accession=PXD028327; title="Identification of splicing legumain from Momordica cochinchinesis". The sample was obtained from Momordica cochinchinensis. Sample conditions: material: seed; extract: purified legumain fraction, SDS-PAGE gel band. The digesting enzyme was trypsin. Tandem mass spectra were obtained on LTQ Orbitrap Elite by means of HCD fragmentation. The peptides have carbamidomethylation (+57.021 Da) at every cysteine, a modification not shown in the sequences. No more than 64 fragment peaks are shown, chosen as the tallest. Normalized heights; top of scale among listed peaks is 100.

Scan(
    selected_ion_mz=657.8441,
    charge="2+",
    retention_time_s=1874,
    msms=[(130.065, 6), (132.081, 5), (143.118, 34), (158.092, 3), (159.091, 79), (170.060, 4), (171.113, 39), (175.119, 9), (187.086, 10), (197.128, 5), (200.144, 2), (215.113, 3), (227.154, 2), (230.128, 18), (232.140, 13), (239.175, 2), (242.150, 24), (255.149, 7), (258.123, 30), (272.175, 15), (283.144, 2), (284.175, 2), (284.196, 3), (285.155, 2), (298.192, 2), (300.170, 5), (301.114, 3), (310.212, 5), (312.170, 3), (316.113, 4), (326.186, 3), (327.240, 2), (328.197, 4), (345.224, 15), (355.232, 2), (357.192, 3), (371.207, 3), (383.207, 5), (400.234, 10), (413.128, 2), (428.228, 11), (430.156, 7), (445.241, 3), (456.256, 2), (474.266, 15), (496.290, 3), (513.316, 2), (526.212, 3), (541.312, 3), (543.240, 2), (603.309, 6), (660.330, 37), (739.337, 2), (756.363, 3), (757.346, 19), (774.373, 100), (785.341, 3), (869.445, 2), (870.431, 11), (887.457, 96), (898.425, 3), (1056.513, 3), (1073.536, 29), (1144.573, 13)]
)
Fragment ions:
| m/z | ion |
|---|---|
| 175.119 | y1 |
| 232.140 | y2 |
| 345.224 | y3 |
| 474.266 | y4 |
| 603.309 | y5 |
| 660.330 | y6 |
| 774.373 | y7 |
| 887.457 | y8 |
| 1073.536 | y9 |
| 1144.573 | y10 |
| 171.113 | b2 |
| 242.150 | b3 |
| 428.228 | b4 |
| 541.312 | b5 |
| 158.092 | y1-NH3 |
| 215.113 | y2-NH3 |
| 328.197 | y3-NH3 |
| 456.256 | y4-H2O |
| 756.363 | y7-H2O |
| 757.346 | y7-NH3 |
| 869.445 | y8-H2O |
| 870.431 | y8-NH3 |
| 1056.513 | y9-NH3 |
| 143.118 | a2 |
| 400.234 | a4 |
| 513.316 | a5 |
| 230.128 | AW-CO internal |
| 258.123 | AW internal |
| 272.175 | WL-CO internal |
| 285.155 | LNG internal |
| 300.170 | WL internal |
| 301.114 | NGE internal |
| 316.113 | GEE internal |
| 371.207 | LAW internal |
| 430.156 | NGEE internal |
| 159.091 | imm W |
Top candidate: GLAWLNGEEIGR [near certain, 99%]
PTMs: none | Formula: C58H91N17O18 | Theoretical neutral mass: 1313.6728 Da | Mass error: +0.6 ppm | Intensity explained: 88% | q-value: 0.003 | Observed mass: 1313.674 Da